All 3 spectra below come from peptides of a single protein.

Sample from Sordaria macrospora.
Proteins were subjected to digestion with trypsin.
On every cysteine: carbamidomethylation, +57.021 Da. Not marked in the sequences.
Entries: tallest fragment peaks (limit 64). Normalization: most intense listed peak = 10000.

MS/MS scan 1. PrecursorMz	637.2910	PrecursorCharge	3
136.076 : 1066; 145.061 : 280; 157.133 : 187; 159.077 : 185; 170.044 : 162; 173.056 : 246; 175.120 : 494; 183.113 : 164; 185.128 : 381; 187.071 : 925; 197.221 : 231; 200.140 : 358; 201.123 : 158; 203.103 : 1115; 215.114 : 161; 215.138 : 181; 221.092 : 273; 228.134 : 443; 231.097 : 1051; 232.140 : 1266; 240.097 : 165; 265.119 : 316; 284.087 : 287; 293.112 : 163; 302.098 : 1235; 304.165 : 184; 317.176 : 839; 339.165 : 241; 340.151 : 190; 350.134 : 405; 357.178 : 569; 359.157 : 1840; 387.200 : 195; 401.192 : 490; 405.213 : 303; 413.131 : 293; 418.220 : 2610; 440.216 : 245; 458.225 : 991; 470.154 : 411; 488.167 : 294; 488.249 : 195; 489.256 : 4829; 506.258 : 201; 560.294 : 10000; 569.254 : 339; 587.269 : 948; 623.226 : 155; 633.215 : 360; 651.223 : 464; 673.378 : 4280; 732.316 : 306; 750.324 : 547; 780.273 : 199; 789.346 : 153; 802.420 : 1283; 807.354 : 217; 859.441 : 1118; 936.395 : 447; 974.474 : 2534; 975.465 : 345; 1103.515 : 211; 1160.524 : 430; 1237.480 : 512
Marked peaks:
  175.12 y1
  232.14 y2
  418.22 y3
  489.26 y4
  560.29 y5
  673.38 y6
  802.42 y7
  859.44 y8
  974.47 y9
  1103.52 y10
  1160.52 y11
  231.10 b2
  359.16 b3
  458.23 b4
  587.27 b5
  750.32 b6
  807.35 b7
  936.40 b8
  1237.48 b11
  215.11 y2-NH3
  401.19 y3-NH3
  440.22 b4-H2O
  569.25 b5-H2O
  732.32 b6-H2O
  789.35 b7-H2O
  203.10 a2
  145.06 int N(deam)G-CO
  157.13 int IA-CO
  159.08 int GE-CO
  173.06 int N(deam)G
  185.13 int IA
  187.07 int GE
  200.14 int QV-CO
  221.09 int YG
  228.13 int QV
  265.12 int EY-CO
  284.09 int GEN(deam)-H2O
  293.11 int EY
  302.10 int GEN(deam)
  339.17 int EQV-H2O
  350.13 int EYG
  357.18 int EQV
  136.08 Imm-Y
Putative peptide: TEQVEYGEN(deam)GEIAAWGR
Estimated confidence: 0.99

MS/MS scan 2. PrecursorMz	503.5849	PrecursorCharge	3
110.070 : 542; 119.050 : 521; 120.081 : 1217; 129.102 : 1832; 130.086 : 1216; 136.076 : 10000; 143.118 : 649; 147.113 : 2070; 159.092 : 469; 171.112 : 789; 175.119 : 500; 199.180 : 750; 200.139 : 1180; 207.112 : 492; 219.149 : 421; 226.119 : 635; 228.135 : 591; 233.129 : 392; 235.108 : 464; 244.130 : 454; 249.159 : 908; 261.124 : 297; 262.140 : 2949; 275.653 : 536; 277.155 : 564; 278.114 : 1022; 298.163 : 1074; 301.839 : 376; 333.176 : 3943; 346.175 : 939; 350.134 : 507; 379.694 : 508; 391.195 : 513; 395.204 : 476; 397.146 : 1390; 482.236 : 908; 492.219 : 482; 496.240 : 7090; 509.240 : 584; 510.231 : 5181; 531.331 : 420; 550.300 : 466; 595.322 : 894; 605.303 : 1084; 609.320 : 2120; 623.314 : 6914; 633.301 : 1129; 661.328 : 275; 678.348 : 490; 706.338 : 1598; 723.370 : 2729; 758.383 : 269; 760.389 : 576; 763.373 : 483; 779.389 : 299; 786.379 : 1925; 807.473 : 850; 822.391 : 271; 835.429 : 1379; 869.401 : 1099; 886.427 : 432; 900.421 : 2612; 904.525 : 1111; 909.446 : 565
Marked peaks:
  147.11 y1
  262.14 y2
  333.18 y3
  496.24 y4
  609.32 y5
  723.37 y6
  886.43 y7
  397.15 b4
  510.23 b5
  623.31 b6
  786.38 b7
  900.42 b8
  129.10 y1-H2O
  130.09 y1-NH3
  244.13 y2-H2O
  706.34 y6-NH3
  869.40 y7-NH3
  492.22 b5-H2O
  605.30 b6-H2O
  482.24 a5
  595.32 a6
  758.38 a7
  143.12 int GL-CO
  171.11 int GL
  200.14 int NI-CO
  207.11 int YA-CO
  228.14 int NI
  235.11 int YA
  249.16 int LY-CO
  277.16 int LY
  278.11 int YN
  350.13 int YAD
  391.20 int LYN
  395.20 int SHGL
  110.07 Imm-H
  136.08 Imm-Y
Putative peptide: N(deam)SHGLLYNIYADK
Estimated confidence: 0.98

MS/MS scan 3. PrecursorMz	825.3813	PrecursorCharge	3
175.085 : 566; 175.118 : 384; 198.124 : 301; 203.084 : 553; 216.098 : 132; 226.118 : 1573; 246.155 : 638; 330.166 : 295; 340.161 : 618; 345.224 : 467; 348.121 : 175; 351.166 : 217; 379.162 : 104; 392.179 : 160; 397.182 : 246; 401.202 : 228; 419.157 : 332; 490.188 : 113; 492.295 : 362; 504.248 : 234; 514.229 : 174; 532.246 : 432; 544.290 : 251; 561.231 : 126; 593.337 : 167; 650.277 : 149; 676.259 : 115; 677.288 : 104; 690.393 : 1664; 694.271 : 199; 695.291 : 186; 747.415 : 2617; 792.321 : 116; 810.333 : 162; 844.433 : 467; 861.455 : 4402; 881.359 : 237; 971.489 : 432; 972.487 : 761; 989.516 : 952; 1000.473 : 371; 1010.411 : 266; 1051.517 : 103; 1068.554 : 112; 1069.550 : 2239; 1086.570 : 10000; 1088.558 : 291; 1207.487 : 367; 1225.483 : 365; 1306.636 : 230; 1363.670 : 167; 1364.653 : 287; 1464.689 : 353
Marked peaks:
  175.12 y1
  246.16 y2
  345.22 y3
  492.30 y4
  593.34 y5
  690.39 y6
  747.42 y7
  861.46 y8
  989.52 y9
  1086.57 y10
  1306.64 y12
  1363.67 y13
  203.08 b2
  419.16 b4
  532.25 b5
  810.33 b7
  881.36 b8
  1010.41 b9
  844.43 y8-NH3
  971.49 y9-H2O
  972.49 y9-NH3
  1068.55 y10-H2O
  1069.55 y10-NH3
  514.23 b5-H2O
  677.29 b6-H2O
  792.32 b7-H2O
  1207.49 b12-H2O
  504.25 a5
  198.12 int PQ-CO
  216.10 int TGG
  226.12 int PQ
  330.17 int TDL
  340.16 int PQN
  348.12 int MTD
  379.16 int TGGY
  392.18 int DLY
  397.18 int PQNG
Putative peptide: AMTDLYDAETGGYPQNGPTFVAR
Estimated confidence: 0.99

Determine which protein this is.
Glutaminase GtaA (SMACR_06286, A0A8S8ZZ04).

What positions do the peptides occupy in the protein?
TEQVEYGENGEIAAWGR (190-206), NSHGLLYNIYADK (566-578), AMTDLYDAETGGYPQNGPTFVAR (651-673).

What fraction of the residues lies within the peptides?
53 of 687 residues (8%).